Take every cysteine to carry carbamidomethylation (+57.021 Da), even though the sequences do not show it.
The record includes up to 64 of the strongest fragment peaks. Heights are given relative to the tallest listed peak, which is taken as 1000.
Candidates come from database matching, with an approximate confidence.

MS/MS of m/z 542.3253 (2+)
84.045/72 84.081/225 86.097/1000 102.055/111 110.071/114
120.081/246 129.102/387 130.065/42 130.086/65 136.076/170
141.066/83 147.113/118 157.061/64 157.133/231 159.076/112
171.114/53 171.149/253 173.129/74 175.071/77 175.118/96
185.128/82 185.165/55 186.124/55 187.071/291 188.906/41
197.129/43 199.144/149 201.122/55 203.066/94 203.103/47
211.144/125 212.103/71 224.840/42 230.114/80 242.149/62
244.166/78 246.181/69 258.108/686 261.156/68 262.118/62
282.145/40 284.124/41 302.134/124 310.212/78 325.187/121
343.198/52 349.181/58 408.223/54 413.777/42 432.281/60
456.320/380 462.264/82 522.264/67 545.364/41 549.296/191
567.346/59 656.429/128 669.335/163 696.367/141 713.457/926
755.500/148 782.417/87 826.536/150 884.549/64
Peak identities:
ion	m/z
y1 +K	147.113
y2 +V	246.181
y4 +PL	456.320
y6 +LS	656.429
y7 +G	713.457
y8 +L	826.536
y8++	413.777
b2 +AD	187.071
b3 +A	258.108
y1-H2O	129.102
y1-NH3	130.086
a2	159.076
a3	230.114
internal AL-CO	157.133
internal LG	171.114
internal LS-CO	173.129
internal AL	185.128
internal LS	201.122
internal PL	211.144
internal ALG	242.149
internal PLV	310.212
K-NH3 immonium	84.081
L/I immonium	86.097
Putative peptide: ADALGLSPLVK [almost certain]
Precursor mass error: +2.3 ppm
Share of listed intensity explained: 59%
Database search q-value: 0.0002
Protein's organism: Bacillus atrophaeus
Precursor neutral mass: 1082.636 Da

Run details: Source organism: Bacillus atrophaeus ATCC 9372. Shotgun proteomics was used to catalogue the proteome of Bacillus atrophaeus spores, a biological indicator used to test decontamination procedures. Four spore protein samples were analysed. Recorded for this sample: strain: ATCC 9372; material: spores; extract: SDS-PAGE single band, trypsin digest. Protein cleavage by trypsin. Mass spectrometer used: Q Exactive HF.